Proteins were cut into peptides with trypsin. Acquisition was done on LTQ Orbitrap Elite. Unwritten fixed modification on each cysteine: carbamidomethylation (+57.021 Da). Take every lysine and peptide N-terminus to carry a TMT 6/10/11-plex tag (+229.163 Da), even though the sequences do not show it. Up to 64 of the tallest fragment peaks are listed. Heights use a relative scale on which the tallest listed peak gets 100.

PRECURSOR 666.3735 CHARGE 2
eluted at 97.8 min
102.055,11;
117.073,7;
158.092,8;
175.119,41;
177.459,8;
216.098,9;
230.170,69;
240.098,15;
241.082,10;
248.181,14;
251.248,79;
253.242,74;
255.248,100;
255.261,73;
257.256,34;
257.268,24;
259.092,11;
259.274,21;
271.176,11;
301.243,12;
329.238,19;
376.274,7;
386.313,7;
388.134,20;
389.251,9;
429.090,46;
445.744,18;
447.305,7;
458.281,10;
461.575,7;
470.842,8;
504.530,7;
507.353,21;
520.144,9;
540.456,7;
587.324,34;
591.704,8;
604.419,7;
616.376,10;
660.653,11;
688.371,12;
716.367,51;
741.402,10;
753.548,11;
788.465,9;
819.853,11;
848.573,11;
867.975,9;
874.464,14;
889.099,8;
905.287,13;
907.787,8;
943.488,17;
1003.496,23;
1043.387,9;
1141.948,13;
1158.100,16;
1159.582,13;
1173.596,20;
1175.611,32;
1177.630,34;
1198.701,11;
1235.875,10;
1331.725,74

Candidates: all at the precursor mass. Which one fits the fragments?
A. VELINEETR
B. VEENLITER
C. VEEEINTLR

Answer: C
Matched b and y ions: 5 for A, 6 for B and 10 for C.

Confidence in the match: 99%
Explained peaks: intact tag (230.170); b4 (716.367); y1 (175.119); b3 (587.324); y8 (1003.496); b1 (329.238); b6 (943.488); y7 (874.464); a1 (301.243); a4 (688.371); Imm-E (102.055); y2-NH3 (271.176); b2 (458.281); y5 (616.376); y3 (389.251); y1-NH3 (158.092)